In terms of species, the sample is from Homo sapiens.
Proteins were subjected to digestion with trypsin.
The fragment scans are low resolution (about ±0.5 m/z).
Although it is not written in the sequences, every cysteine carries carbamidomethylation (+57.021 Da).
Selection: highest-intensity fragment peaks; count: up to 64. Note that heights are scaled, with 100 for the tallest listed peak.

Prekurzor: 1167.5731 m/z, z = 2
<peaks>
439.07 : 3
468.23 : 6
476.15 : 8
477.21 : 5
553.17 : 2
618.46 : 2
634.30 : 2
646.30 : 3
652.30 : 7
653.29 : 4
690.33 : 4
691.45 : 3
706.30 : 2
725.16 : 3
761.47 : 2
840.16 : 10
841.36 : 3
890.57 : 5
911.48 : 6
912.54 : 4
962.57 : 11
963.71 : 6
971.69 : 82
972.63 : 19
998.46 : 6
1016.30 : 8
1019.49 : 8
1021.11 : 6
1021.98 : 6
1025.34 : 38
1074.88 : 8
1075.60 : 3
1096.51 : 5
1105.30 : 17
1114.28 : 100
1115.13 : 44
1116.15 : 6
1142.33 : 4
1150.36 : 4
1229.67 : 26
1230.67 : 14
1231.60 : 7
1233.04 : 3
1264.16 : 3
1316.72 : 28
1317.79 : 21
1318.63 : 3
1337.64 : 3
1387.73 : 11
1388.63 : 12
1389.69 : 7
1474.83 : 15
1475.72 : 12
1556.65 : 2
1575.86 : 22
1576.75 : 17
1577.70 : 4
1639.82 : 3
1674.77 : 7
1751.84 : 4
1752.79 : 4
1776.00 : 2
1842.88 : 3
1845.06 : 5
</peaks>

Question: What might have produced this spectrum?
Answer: GEVP(ox)CTVTSASPLEEATLSELK 90%

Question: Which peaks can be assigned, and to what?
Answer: 476.15 y4, 690.33 y6, 761.47 y7, 890.57 y8, 1019.49 y9, 1025.34 y19(2+), 1105.30 b11, 1229.67 y11, 1230.67 y11 M+1, 1316.72 y12, 1317.79 y12 M+1, 1387.73 y13, 1474.83 y14, 1475.72 y14 M+1, 1575.86 y15, 1576.75 y15 M+1, 1674.77 y16, 1776.00 y17

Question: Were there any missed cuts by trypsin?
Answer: Missed sites: 0.